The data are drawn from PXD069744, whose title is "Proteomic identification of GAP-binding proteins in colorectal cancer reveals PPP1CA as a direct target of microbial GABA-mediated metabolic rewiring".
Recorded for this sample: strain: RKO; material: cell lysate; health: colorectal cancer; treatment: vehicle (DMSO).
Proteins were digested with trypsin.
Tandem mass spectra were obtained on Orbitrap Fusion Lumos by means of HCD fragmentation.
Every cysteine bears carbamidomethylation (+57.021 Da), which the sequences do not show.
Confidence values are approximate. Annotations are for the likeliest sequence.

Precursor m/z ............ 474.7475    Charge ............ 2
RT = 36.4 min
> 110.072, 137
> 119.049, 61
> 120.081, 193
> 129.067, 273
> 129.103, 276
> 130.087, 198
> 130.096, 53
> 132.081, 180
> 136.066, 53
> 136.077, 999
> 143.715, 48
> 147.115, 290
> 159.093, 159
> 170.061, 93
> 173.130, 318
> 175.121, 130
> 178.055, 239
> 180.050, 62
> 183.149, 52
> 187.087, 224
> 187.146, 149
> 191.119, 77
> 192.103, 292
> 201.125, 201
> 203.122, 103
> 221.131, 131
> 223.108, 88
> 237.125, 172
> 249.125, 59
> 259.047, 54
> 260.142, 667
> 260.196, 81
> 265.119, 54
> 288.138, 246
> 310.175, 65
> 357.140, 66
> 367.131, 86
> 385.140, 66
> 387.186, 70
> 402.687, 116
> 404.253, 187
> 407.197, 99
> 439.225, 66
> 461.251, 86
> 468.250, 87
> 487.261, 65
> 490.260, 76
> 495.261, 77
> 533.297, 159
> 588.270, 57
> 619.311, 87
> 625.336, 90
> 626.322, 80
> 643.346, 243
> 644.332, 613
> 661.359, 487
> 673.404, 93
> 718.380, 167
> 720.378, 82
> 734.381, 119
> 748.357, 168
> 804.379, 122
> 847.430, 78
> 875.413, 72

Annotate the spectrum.
147.115 → y1
260.196 → y2
404.253 → y4
533.297 → y5
661.359 → y6
847.430 → y7
288.138 → b2
129.103 → y1-H2O
130.087 → y1-NH3
643.346 → y6-H2O
644.332 → y6-NH3
260.142 → a2
159.093 → W immonium

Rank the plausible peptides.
{"TWQEGSLK": "very strong"}

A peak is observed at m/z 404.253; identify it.
What appears at m/z 404.253 is y4, namely the last 4 residues (GSLK), charge 1+.

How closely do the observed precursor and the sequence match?
Error +9.7 ppm vs. calculated m/z 474.7429.

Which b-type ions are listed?
b2.